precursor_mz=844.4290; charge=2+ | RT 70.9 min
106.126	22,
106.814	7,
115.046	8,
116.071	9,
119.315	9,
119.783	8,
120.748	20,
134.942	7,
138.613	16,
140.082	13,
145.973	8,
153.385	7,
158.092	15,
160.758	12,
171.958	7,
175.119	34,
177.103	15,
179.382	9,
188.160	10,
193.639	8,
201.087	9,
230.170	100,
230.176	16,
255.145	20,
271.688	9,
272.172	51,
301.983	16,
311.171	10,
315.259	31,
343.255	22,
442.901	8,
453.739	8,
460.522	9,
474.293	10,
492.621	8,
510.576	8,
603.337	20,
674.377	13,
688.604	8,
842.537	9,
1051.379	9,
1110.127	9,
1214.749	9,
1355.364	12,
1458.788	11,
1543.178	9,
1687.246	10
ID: [TMT6plex]-IMEANGLAEEEPR, probability 0.99
Elemental formula: C68[13C]4H119N18[15N]O25S
Theoretical neutral mass: 1686.8450 Da
Error: -0.9 ppm
Share of listed intensity explained: 45%
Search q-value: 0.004
Precursor neutral mass: 1686.843 Da
Residues whose order the peaks leave open: N5-E11
Fragment ions:
106.126	22 ?,
106.814	7 ?,
115.046	8 ?,
116.071	9 ?,
119.315	9 ?,
119.783	8 ?,
120.748	20 ?,
134.942	7 ?,
138.613	16 ?,
140.082	13 ?,
145.973	8 ?,
153.385	7 ?,
158.092	15 y1-NH3+,
160.758	12 ?,
171.958	7 ?,
175.119	34 y1+,
177.103	15 ?,
179.382	9 ?,
188.160	10 ?,
193.639	8 ?,
201.087	9 ?,
230.170	100 tag ion,
230.176	16 ?,
255.145	20 y2-NH3+,
271.688	9 ?,
272.172	51 y2+,
301.983	16 ?,
311.171	10 ?,
315.259	31 a1+,
343.255	22 b1+,
442.901	8 ?,
453.739	8 ?,
460.522	9 ?,
474.293	10 b2+,
492.621	8 ?,
510.576	8 ?,
603.337	20 b3+,
674.377	13 b4+,
688.604	8 ?,
842.537	9 ?,
1051.379	9 ?,
1110.127	9 ?,
1214.749	9 ?,
1355.364	12 ?,
1458.788	11 ?,
1543.178	9 ?,
1687.246	10 ?

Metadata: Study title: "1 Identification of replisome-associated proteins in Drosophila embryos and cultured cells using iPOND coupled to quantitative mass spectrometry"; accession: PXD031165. The sample derives from Drosophila melanogaster. Recorded for this sample: material: whole embryos; time: 3-5 h after egg laying (post-MZT); extract: iPOND streptavidin pull-down of EdU-labelled nascent chromatin; multiplexed conditions: EdU pulse and thymidine chase replicates. Enzyme used for proteolysis: trypsin. Fragmentation was done with HCD.